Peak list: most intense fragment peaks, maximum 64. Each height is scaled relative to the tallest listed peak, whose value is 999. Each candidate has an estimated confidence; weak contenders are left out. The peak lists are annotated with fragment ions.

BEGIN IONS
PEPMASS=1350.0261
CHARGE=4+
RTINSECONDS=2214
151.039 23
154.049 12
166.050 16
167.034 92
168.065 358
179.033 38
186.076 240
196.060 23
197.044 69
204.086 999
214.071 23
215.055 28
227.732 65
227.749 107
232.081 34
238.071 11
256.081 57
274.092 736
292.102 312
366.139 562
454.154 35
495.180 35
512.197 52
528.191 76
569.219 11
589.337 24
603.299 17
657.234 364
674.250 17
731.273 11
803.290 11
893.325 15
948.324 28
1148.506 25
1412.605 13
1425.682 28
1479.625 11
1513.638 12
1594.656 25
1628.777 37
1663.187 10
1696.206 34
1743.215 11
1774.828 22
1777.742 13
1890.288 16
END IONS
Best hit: unassigned
Observed mass: 5396.075 Da

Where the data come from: Digestion: trypsin. The method of fragmentation was HCD.